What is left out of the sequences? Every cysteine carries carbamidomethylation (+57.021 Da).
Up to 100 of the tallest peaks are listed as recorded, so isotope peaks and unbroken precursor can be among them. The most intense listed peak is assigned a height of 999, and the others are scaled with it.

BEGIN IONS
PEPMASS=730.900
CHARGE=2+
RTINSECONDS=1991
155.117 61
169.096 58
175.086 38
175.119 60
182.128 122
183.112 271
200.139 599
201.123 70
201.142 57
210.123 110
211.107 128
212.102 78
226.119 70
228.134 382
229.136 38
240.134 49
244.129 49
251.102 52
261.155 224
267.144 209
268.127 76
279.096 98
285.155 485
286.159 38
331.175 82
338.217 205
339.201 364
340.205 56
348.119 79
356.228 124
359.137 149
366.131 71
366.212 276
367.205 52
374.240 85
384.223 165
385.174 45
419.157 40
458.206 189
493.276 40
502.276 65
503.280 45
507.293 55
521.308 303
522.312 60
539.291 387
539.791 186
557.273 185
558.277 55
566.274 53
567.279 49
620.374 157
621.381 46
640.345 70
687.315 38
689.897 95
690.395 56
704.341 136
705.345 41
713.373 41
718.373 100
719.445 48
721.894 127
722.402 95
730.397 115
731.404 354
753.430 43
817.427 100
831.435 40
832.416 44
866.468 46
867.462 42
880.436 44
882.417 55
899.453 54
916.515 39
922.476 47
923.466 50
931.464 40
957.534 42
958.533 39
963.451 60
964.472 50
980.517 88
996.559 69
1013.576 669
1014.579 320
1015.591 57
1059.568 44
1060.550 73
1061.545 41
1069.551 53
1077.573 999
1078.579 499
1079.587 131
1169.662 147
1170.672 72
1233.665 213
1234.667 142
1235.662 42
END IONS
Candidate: QVGVPNM(+15.99)VVFLNK, near certain
PTMs: oxidation on M7
Molecular formula: C66H109N17O18S
Calculated monoisotopic mass: 1459.7857 Da
Bond coverage: 9 of 12
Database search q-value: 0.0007
Neutral mass: 1459.785 Da
Order taken from the database: Q1-V2, N6-M7, N12-K13
Interpreted peaks: {"200.14": "a2", "201.14": "a2 M+1", "210.12": "b2-H2O", "211.11": "b2-NH3", "212.10": "int. PN", "228.13": "b2", "229.14": "b2 M+1", "244.13": "y2-NH3", "261.16": "y2", "267.14": "b3-H2O", "268.13": "b3-NH3", "285.16": "b3", "286.16": "b3 M+1", "356.23": "y3-H2O", "359.14": "int. PNM(+15.99)", "366.21": "b4-H2O", "374.24": "y3", "384.22": "b4", "458.21": "int. VPNM(+15.99)", "507.29": "y9-CH4SO^2", "521.31": "y4", "522.31": "y4 M+1", "539.29": "y9^2", "539.79": "y9^2 M+1", "557.27": "int. PNM(+15.99)VV", "558.28": "int. PNM(+15.99)VV M+1", "620.37": "y5", "621.38": "y5 M+1", "704.34": "int. PNM(+15.99)VVF", "705.35": "int. PNM(+15.99)VVF M+1", "719.45": "y6", "721.89": "p-H2O^2", "722.40": "p-H2O^2 M+1", "922.48": "b9-H2O", "923.47": "b9-NH3", "980.52": "y8", "1013.58": "y9-CH4SO", "1014.58": "y9-CH4SO M+1", "1015.59": "y9-CH4SO M+2", "1060.55": "y9-NH3", "1061.55": "y9-NH3 M+1", "1069.55": "b10-H2O", "1077.57": "y9", "1078.58": "y9 M+1", "1079.59": "y9 M+2", "1169.66": "y11-CH4SO", "1170.67": "y11-CH4SO M+1", "1233.67": "y11", "1234.67": "y11 M+1", "1235.66": "y11 M+2"}

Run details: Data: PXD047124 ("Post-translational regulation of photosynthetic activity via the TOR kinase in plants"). organism=Nicotiana benthamiana. The sample: material: leaf; treatment: biotin labelling; time: 30 min; extract: streptavidin enrichment of biotinylated proteins. Digestion: trypsin. The fragmentation method was HCD, and the measurements were made on Q Exactive.